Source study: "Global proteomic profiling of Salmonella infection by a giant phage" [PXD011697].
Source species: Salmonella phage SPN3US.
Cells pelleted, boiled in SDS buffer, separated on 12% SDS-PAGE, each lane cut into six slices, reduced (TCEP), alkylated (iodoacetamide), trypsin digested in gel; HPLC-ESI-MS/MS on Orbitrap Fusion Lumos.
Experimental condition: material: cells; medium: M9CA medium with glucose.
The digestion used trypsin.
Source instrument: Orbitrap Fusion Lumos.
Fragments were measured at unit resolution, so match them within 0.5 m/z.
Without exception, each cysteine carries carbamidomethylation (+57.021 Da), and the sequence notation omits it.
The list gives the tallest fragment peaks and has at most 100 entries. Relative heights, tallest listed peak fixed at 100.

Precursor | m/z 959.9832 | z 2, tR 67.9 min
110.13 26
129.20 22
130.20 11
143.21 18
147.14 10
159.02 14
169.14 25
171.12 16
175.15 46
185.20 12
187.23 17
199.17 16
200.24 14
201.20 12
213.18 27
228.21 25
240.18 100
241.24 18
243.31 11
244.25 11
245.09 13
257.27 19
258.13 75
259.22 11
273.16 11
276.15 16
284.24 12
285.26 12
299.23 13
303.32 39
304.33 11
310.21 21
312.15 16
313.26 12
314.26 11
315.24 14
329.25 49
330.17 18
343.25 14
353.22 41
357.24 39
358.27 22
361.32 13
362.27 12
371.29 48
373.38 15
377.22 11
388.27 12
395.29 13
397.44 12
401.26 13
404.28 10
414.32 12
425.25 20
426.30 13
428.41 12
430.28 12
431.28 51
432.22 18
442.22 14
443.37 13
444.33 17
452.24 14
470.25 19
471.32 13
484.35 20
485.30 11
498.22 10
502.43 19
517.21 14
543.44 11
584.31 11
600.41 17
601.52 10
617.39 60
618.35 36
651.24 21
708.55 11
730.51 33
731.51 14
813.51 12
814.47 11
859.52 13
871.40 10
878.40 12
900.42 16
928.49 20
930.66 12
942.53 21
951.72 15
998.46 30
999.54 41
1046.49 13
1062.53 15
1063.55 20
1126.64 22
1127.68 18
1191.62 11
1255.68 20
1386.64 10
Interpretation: VSAVLMQQGQM(ox)IWQQR (prob. 75%); or VSAVLM(ox)QQGQMIWQQR (prob. 20%)
Neutral mass: 1917.952 Da
Explained peaks, taking the likeliest candidate: {"b3-H2O": 240.18, "b3": 258.13, "y4": 617.39, "y3": 431.28, "a4": 329.25, "y1": 175.15, "y2": 303.32, "b4": 357.24, "y5": 730.51, "b2-H2O": 169.14, "b5": 470.25, "y3 13C": 432.22, "b2": 187.23, "y8": 1062.53, "b5-H2O": 452.24, "y5 13C": 731.51}